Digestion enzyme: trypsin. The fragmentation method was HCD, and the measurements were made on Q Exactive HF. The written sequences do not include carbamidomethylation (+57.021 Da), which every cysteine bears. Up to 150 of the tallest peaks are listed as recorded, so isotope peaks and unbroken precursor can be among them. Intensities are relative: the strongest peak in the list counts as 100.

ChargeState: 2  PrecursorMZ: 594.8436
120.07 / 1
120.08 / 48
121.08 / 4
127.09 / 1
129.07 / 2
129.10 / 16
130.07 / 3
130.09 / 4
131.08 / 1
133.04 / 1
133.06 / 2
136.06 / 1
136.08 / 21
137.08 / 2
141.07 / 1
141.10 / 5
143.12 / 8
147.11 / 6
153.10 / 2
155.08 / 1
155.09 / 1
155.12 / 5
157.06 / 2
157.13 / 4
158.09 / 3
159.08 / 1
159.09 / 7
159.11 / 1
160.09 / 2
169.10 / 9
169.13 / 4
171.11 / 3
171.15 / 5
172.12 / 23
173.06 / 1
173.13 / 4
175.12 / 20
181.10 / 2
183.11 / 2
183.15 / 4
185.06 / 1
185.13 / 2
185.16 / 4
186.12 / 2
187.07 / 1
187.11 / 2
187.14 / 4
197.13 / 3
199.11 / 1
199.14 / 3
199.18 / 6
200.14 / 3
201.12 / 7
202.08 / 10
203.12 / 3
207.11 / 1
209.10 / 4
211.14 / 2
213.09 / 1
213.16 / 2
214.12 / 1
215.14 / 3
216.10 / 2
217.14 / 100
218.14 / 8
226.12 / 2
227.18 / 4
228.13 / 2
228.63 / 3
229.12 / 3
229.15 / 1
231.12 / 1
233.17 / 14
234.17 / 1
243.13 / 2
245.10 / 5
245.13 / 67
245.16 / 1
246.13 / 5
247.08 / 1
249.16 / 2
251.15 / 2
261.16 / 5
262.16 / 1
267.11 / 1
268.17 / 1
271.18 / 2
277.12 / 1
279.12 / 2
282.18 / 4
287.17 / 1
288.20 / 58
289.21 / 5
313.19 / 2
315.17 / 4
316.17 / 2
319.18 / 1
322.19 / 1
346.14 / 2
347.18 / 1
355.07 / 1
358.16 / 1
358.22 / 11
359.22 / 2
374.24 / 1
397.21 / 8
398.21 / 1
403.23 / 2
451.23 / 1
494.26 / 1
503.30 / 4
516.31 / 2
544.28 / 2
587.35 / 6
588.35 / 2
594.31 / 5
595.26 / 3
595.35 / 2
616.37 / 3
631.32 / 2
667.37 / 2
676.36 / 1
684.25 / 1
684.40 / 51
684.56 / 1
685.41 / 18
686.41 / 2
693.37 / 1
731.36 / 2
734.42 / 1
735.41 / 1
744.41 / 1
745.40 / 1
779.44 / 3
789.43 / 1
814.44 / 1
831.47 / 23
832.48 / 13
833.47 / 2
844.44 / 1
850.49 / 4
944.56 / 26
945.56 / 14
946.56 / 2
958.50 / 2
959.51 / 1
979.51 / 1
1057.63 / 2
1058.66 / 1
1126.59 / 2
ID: MIIFPAIDIR [0.99]
Mods: none
Molecular formula: C56H93N13O13S
Precursor error: -0.8 ppm
Cleavages seen: 9 of 9
Measured neutral mass: 1187.673 Da
Peak annotations: a2 at 217.14, b2 at 245.13, y2 at 288.20, y6 at 684.40, imm(F) at 120.08, y8 at 944.56, y7 at 831.47, y1 at 175.12, y6 13C at 685.41, internal-IF-CO at 233.17, y8 13C at 945.56, y7 13C at 832.48, b3 at 358.22, internal-PA at 169.10, internal-PAID at 397.21, a2 13C at 218.14, internal-ID-CO at 201.12, internal-II-CO at 199.18, y5 at 587.35, b2 13C at 246.13, internal-IF at 261.16, y2 13C at 289.21, internal-PA-CO at 141.10, internal-PAI at 282.18, internal-II at 227.18, imm(F) 13C at 121.08, internal-AI-CO at 157.13, internal-ID at 229.12, y1-NH3 at 158.09, y9 at 1057.63, y2-NH3 at 271.18, y6-NH3 at 667.37, internal-AI at 185.13, y4 at 516.31, internal-FPA at 316.17, y6 13C2 at 686.41, y8 13C2 at 946.56, b3 13C at 359.22, y3 at 403.23, internal-PAID 13C at 398.21, internal-IIF at 374.24, y7-NH3 at 814.44, internal-IF-CO 13C at 234.17, internal-IF 13C at 262.16
Probable co-eluting peptide: SNIVPM[+15.9949]FEAYITNLR (3+), giving b2 at 202.08, b3 at 315.17, y5 at 616.37, y6 at 779.44, y9 at 1126.59